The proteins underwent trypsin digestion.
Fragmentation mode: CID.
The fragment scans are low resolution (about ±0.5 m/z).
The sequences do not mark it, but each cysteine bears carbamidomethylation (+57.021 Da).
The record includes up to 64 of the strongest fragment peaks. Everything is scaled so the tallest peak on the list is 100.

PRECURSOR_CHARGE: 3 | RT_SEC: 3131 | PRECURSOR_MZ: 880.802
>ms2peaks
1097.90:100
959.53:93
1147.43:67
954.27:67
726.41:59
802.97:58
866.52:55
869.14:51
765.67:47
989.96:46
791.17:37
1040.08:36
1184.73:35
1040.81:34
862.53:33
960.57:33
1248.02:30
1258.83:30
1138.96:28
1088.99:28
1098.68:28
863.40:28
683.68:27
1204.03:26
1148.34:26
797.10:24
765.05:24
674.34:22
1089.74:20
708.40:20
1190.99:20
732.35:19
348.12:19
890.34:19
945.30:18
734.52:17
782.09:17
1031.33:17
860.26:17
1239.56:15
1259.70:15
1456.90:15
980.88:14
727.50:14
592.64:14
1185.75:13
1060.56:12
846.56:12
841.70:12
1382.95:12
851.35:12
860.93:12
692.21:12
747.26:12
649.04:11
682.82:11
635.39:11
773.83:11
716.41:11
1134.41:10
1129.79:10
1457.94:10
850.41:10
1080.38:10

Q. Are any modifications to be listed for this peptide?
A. Nope.

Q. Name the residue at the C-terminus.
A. Lysine (K)

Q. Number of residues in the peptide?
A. Length: 25 residues.

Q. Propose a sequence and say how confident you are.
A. AYLVDTAKPTPTPTPKPSTPTTNNK
Assignment confidence: very strong
Other possibilities: none

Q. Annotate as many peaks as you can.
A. 348.12 is b(3); 674.34 is y(6); 692.21 is y(13)++; 716.41 is b(7)-H2O; 732.35 is y(21)+++; 734.52 is b(7); 782.09 is y(15)-H2O++; 791.17 is y(15)++; 802.97 is y(23)+++; 841.70 is y(16)++ or b(16)++; 862.53 is y(8) or b(8); 890.34 is b(17)++ or y(17)++; 954.27 is y(18)++; 959.53 is y(9); 960.57 is y(9) isotope; 989.96 is y(19)++; 1040.08 is y(20)++; 1060.56 is b(10); 1097.90 is y(21)++; 1147.43 is y(22)++; 1184.73 is y(11); 1185.75 is y(11) isotope; 1190.99 is b(23)++; 1204.03 is y(23)++; 1248.02 is b(24)++; 1258.83 is b(12); 1259.70 is b(12) isotope; 1456.90 is b(14); 1457.94 is b(14) isotope

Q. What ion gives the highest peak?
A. Peak at m/z 1097.90, assigned y(21)++: the last 21 residues (DTAKPTPTPTPKPSTPTTNNK), charge 2+.